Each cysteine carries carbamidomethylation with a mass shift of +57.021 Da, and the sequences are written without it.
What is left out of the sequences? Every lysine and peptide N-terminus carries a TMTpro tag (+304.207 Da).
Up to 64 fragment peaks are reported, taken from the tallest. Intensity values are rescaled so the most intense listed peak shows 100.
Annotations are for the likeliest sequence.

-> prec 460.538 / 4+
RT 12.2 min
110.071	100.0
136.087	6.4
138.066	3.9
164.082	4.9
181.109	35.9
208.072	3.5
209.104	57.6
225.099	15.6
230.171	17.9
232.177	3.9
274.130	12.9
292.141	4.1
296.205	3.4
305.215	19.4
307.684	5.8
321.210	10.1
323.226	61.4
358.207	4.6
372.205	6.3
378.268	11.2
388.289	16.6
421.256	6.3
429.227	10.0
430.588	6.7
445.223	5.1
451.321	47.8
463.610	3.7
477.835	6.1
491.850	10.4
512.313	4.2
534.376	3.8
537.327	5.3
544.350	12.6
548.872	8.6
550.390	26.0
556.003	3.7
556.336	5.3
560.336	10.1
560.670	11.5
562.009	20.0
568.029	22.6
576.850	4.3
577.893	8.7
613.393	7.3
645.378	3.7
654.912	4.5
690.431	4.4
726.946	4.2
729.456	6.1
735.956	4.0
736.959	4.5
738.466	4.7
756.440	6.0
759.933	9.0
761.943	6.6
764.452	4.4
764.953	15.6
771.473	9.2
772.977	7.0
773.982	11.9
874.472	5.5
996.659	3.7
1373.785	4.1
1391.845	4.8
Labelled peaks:
110.071	H immonium
305.215	intact tag
307.684	b3++
372.205	b4++
429.227	b5++
430.588	b6+++
451.321	y1
463.610	b7+++
491.850	y3++
548.872	y4++
550.390	y2
613.393	y5++
645.378	b6++
654.912	y6-H2O++
690.431	y7-H2O++
Candidate sequences: {"HATENKVK": "almost certain"}
Molecular formula: C63[13C]21H142N16[15N]6O22 | Matched intensity: 34% | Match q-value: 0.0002

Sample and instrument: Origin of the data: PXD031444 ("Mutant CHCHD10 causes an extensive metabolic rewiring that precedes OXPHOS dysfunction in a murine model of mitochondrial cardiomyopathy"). The origin of the sample is Mus musculus. Experimental condition: material: heart. The protease here was trypsin. Instrument: Orbitrap Fusion Lumos, HCD.